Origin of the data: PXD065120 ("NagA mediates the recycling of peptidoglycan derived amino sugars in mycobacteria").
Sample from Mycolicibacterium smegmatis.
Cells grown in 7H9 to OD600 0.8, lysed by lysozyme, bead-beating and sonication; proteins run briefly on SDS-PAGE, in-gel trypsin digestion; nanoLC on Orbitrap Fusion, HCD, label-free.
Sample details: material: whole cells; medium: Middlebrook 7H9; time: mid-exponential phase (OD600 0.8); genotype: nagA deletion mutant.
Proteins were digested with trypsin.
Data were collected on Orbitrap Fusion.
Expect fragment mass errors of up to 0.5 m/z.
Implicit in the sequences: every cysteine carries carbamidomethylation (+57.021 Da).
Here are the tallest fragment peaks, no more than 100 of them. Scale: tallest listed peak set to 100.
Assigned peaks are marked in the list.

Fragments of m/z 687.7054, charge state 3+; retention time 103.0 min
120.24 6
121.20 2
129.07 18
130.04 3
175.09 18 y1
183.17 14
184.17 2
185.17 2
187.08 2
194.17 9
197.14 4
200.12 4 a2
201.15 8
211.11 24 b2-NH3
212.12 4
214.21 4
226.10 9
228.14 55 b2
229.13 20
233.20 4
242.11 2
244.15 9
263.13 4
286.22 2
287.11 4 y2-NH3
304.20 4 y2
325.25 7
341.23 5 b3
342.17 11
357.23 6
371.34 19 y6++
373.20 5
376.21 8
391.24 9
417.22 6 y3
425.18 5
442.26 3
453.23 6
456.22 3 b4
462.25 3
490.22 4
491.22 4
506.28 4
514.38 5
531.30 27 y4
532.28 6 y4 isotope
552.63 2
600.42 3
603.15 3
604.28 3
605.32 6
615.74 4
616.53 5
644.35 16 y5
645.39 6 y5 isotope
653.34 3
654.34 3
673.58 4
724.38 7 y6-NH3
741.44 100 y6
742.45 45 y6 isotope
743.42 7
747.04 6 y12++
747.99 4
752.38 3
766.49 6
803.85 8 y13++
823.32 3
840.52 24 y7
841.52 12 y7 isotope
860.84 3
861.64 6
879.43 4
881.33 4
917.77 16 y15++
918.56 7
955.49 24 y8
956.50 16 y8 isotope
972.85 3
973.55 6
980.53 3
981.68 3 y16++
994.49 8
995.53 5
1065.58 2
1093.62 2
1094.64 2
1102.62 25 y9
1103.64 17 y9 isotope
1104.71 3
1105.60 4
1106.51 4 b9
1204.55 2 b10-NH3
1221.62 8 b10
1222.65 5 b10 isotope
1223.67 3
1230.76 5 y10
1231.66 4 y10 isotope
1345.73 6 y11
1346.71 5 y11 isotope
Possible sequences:
#1 VQLDLFDKFDVPINLER [0.99]
PTMs: none
Formula: C95H149N23O28
Precursor error: +0.1 ppm
Bonds covered: 16 of 16
Protein: UPF0336 protein MSMEG_0948 (MSMEG_0948, A0QR13)
Location: 67-83
Taxon: Mycolicibacterium smegmatis
Neutral mass: 2060.094 Da